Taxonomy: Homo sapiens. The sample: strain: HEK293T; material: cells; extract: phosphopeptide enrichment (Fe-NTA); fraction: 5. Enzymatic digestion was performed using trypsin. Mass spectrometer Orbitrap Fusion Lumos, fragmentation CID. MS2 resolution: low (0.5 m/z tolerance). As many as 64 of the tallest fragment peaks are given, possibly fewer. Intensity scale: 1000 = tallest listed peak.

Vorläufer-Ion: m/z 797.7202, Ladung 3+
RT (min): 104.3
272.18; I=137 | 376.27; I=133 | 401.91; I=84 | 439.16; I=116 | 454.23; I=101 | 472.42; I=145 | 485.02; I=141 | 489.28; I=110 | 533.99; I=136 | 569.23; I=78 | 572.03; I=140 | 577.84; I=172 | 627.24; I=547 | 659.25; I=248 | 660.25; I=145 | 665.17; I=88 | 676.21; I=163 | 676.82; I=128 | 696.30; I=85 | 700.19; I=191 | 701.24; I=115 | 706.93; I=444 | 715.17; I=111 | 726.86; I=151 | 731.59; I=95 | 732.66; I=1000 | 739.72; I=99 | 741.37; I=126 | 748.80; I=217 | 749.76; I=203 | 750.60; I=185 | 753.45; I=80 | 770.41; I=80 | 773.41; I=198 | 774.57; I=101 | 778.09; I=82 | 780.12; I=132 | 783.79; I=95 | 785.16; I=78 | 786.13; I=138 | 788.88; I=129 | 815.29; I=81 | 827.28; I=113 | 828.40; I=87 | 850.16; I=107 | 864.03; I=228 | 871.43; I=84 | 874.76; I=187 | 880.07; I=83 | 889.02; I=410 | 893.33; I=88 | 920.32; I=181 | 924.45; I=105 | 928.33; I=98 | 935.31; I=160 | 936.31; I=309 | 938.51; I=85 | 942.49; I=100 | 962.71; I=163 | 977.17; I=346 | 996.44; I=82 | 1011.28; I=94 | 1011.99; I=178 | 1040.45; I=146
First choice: [+229.1629]-HS[+79.9663]HGPLQADVFVELLS[+79.9663]PR, 0.99
Monoisotopic mass: 2390.1388 Da
Intensity explained: 24%
Bond coverage: 7 of 17
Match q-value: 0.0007
Protein match: Bromodomain adjacent to zinc finger domain protein 1A (BAZ1A, Q9NRL2)
Position in protein: 1338-1355
Species: Homo sapiens
Identified fragments:
272.18; I=137 "y2" | 376.27; I=133 "?" | 401.91; I=84 "?" | 439.16; I=116 "y3" | 454.23; I=101 "y4-H3PO4" | 472.42; I=145 "?" | 485.02; I=141 "b7-H3PO4++" | 489.28; I=110 "?" | 533.99; I=136 "?" | 569.23; I=78 "b8++" | 572.03; I=140 "?" | 577.84; I=172 "b9-H3PO4++" | 627.24; I=547 "b9++ or b10-H3PO4++" | 659.25; I=248 "?" | 660.25; I=145 "?" | 665.17; I=88 "y5" | 676.21; I=163 "?" | 676.82; I=128 "?" | 696.30; I=85 "?" | 700.19; I=191 "?" | 701.24; I=115 "?" | 706.93; I=444 "?" | 715.17; I=111 "?" | 726.86; I=151 "?" | 731.59; I=95 "?" | 732.66; I=1000 "?" | 739.72; I=99 "?" | 741.37; I=126 "?" | 748.80; I=217 "?" | 749.76; I=203 "?" | 750.60; I=185 "?" | 753.45; I=80 "?" | 770.41; I=80 "?" | 773.41; I=198 "?" | 774.57; I=101 "?" | 778.09; I=82 "?" | 780.12; I=132 "?" | 783.79; I=95 "y13++ or y14-H3PO4++" | 785.16; I=78 "?" | 786.13; I=138 "?" | 788.88; I=129 "?" | 815.29; I=81 "?" | 827.28; I=113 "?" | 828.40; I=87 "?" | 850.16; I=107 "?" | 864.03; I=228 "b13++" | 871.43; I=84 "b14-H3PO4++" | 874.76; I=187 "?" | 880.07; I=83 "?" | 889.02; I=410 "?" | 893.33; I=88 "y7" | 920.32; I=181 "?" | 924.45; I=105 "?" | 928.33; I=98 "?" | 935.31; I=160 "?" | 936.31; I=309 "?" | 938.51; I=85 "b6" | 942.49; I=100 "y8-H3PO4" | 962.71; I=163 "?" | 977.17; I=346 "b15++" | 996.44; I=82 "?" | 1011.28; I=94 "?" | 1011.99; I=178 "?" | 1040.45; I=146 "y8"